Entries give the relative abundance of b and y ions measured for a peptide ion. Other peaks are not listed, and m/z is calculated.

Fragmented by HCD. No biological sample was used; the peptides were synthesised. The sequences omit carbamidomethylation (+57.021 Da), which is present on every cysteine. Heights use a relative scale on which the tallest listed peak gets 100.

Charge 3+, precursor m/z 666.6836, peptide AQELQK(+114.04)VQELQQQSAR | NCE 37
200.103=100% [b2]
717.364=92% [y6]
589.305=74% [y5]
1087.549=72% [y9]
830.448=59% [y7]
329.146=54% [b3]
959.490=53% [y8]
461.247=40% [y4]
1186.617=39% [y10]
175.119=35% [y1]
333.188=33% [y3]
246.156=12% [y2]
442.230=11% [b4]
570.288=7% [b5]
812.426=7% [b6]
1428.755=7% [y11]
911.495=4% [b7]
1168.596=4% [b9]
714.881=2% [y11++]

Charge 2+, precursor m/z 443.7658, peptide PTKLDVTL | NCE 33
233.150=100% [y2]
132.102=79% [y1]
555.314=62% [b5]
654.382=39% [b6]
327.203=35% [b3]
278.160=24% [b5++]
199.108=21% [b2]
789.472=21% [y7]
755.430=18% [b7]
378.219=16% [b7++]
440.287=16% [b4]
327.695=14% [b6++]
688.424=12% [y6]

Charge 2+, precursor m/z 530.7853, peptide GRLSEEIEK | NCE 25
914.458=100% [b8]
785.415=68% [b7]
672.331=57% [b6]
147.113=56% [y1]
276.155=38% [y2]
389.239=24% [y3]
543.289=21% [b5]
518.282=19% [y4]
847.441=12% [y7]
214.130=5% [b2]
393.211=5% [b7++]
734.357=5% [y6]
457.733=3% [b8++]
336.669=2% [b6++]

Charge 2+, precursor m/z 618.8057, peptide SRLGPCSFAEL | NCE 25
976.467=100% [b9]
553.258=66% [b10++]
905.430=56% [b8]
488.737=51% [b9++]
1105.510=48% [b10]
453.219=25% [b8++]
758.361=24% [b7]
671.329=21% [b6]
132.102=20% [y1]
261.145=19% [y2]
244.140=11% [b2]
332.182=11% [y3]
414.246=8% [b4]
357.224=5% [b3]
993.471=5% [y9]
379.684=4% [b7++]
479.250=3% [y4]
566.282=3% [y5]
823.365=3% [y7]
511.299=2% [b5]
880.387=2% [y8]

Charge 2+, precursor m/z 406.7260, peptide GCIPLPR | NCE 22
482.309=100% [y4]
218.059=46% [b2]
595.393=15% [y5]
331.143=9% [b3]
241.658=4% [y4++]
298.200=4% [y5++]
272.172=2% [y2]

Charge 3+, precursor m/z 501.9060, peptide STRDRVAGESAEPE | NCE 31
630.302=100% [b12++]
245.113=56% [y2]
616.316=47% [b5]
565.781=17% [b11++]
530.263=7% [b10++]
486.746=4% [b9++]
148.060=2% [y1]
460.215=2% [b4]

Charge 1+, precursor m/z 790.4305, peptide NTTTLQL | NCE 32
216.098=100% [b2]
260.160=43% [y2]
418.193=25% [b4]
531.277=18% [b5]
373.245=13% [y3]
659.336=10% [b6]
317.146=8% [b3]

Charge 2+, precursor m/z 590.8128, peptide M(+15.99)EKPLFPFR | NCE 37
776.445=100% [y6]
419.240=13% [y3]
566.309=10% [y4]
175.119=8% [y1]
679.393=8% [y5]
904.540=8% [y7]
277.085=7% [b2]
388.726=4% [y6++]
452.774=3% [y7++]
1033.583=2% [y8]
405.180=1% [b3]